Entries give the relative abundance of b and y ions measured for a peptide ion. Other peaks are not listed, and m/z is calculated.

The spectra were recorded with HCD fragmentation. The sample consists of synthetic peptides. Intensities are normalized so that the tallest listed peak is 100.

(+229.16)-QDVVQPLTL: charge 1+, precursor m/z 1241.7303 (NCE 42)
```text
473.26=100 b2+;
572.32=27 b3+;
358.23=11 b1+;
671.39=9 b4+;
799.45=3 b5+;
233.15=2 y2+;
571.34=2 y5+;
670.41=1 y6+
```

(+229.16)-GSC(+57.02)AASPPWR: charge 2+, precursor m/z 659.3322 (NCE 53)
```text
534.25=100 b3+;
175.12=89 y1+;
605.29=81 b4+;
374.22=37 b2+;
676.33=34 b5+;
287.19=30 b1+;
555.30=19 y4+;
458.25=10 y3+;
763.36=10 b6+;
361.20=7 y2+;
642.34=3 y5+;
713.37=1 y6+;
784.41=1 y7+
```

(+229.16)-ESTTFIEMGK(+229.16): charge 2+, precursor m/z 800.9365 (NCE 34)
```text
359.21=100 b1+;
693.38=98 y4+;
1037.54=98 b7+;
908.49=87 b6+;
433.30=79 y2+;
564.34=78 y3+;
795.41=73 b5+;
648.34=67 b4+;
376.28=62 y1+;
806.46=59 y5+;
547.29=57 b3+;
953.53=52 y6+;
1242.66=29 y9+;
446.24=26 b2+;
1225.60=21 b9+
```

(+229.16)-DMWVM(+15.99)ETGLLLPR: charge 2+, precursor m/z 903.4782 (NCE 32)
```text
345.20=100 b1+;
476.24=80 b2+;
662.32=79 b3+;
761.39=68 b4+;
272.17=57 y2+;
769.49=53 y7+;
668.45=24 y6+;
385.26=23 y3+;
898.54=23 y8+;
175.12=17 y1+;
1045.57=17 y9+;
1144.64=15 y10+;
1195.53=13 b8+;
1421.70=13 b10+;
1308.62=12 b9+;
1330.72=12 y11+;
498.34=11 y4+;
1461.76=11 y12+;
908.42=10 b5+;
1534.78=9 b11+;
611.42=5 y5+;
1138.51=5 b7+;
1631.84=2 b12+
```

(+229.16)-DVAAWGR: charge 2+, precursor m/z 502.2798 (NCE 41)
```text
586.34=100 b4+;
515.30=99 b3+;
659.36=92 y6+;
175.12=73 y1+;
345.20=55 b1+;
444.27=42 b2+;
560.29=21 y5+;
232.14=14 y2+;
418.22=11 y3+;
489.26=11 y4+;
829.44=10 b6+;
772.42=8 b5+;
330.18=2 y6++
```

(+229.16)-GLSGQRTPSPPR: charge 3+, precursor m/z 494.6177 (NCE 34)
```text
557.31=100 b9++;
553.31=72 y5+;
414.75=55 b6++;
654.36=42 y6+;
175.12=27 y1+;
465.27=27 b7++;
487.31=18 b3+;
369.22=16 y3+;
544.33=16 b4+;
277.16=15 y5++;
456.26=13 y4+;
400.28=10 b2+;
672.39=10 b5+;
541.79=6 y10++;
272.17=5 y2+;
327.68=4 y6++;
405.73=4 y7++;
498.27=4 y9++;
598.33=4 y11++;
605.84=4 b10++;
287.19=3 b1+;
185.12=1 y3++;
469.76=1 y8++
```

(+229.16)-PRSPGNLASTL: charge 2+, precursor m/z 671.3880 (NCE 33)
```text
511.80=100 b8++;
555.32=85 b9++;
605.84=52 b10++;
476.28=45 b7++;
233.15=30 y2+;
1022.59=30 b8+;
951.56=14 b7+;
419.74=12 b6++;
1109.63=12 b9+;
838.47=11 b6+;
320.18=7 y3+;
132.10=6 y1+;
570.36=6 b3+;
724.43=6 b5+;
772.42=5 y8+;
483.32=3 b2+
```

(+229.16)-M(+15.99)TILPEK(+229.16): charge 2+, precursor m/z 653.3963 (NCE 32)
```text
602.37=100 y3+;
715.46=30 y4+;
376.28=29 y1+;
704.42=28 b4+;
828.54=21 y5+;
591.34=18 b3+;
377.21=15 b1+;
929.59=14 y6+;
478.25=9 b2+;
505.32=4 y2+
```

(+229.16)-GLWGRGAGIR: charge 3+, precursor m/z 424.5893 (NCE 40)
```text
175.12=100 y1+;
400.28=69 b2+;
473.28=69 y5+;
287.19=60 b1+;
492.78=44 b8++;
493.29=26 y9++;
345.22=18 y3+;
586.36=18 b3+;
643.38=14 b4+;
416.26=11 y4+;
436.75=9 y8++;
464.27=9 b7++;
288.20=7 y2+;
549.32=7 b9++;
428.75=6 b6++;
343.71=5 y7++;
984.56=4 b8+;
315.20=3 y6++
```

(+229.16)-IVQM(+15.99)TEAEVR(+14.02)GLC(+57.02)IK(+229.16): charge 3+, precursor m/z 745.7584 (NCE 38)
```text
544.84=100 y7++;
343.25=68 b1+;
709.41=52 y10++;
819.50=45 y5+;
376.28=41 y1+;
442.32=35 b2+;
644.88=28 y9++;
570.38=25 b3+;
649.39=25 y3+;
759.93=19 y11++;
489.36=15 y2+;
947.51=11 b6+;
762.47=10 y4+;
897.48=9 y13++;
1147.59=8 b8+;
717.42=7 b4+;
947.01=6 y14++;
737.40=4 b11++;
818.46=4 b5+
```